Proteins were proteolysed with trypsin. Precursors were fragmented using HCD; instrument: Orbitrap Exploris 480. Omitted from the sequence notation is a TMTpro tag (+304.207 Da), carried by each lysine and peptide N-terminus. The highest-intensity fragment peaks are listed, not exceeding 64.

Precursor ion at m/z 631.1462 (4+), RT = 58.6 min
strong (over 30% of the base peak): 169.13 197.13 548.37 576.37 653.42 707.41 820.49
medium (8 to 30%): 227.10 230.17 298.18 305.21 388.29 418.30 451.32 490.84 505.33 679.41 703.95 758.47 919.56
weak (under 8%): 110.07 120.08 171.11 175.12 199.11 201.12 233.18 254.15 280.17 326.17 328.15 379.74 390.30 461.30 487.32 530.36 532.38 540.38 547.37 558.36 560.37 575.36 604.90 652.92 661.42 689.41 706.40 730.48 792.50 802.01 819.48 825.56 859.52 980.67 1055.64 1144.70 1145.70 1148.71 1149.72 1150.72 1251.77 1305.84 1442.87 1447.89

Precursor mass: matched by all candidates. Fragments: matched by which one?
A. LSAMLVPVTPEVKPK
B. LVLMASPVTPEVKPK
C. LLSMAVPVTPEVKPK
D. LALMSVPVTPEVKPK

It is A, LSAMLVPVTPEVKPK.

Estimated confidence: 99%
Ions assigned: int. VP-CO (169.13), int. TP-CO (171.11), int. VP (197.13), int. TP (199.11), int. VT (201.12), int. PE (227.10), int. PVT-H2O (280.17), int. PVT (298.18), tag ion (305.21), int. PEV (326.17), int. TPE (328.15), a1 (390.30), b1 (418.30), y1 (451.32), b2-H2O (487.32), y3(2+) (490.84), b2 (505.33), y2-H2O (530.36), int. VK (532.38), y4(2+) (540.38), y2 (548.37), b3-H2O (558.36), b3 (576.37), y5(2+) (604.90), y6(2+) (653.42), int. EVK (661.42), a4 (679.41), y7(2+) (703.95), b4 (707.41), int. PEVK (758.47), a5 (792.50), y9(2+) (802.01), b5 (820.49), b6 (919.56), y3 (980.67), y6 (1305.84)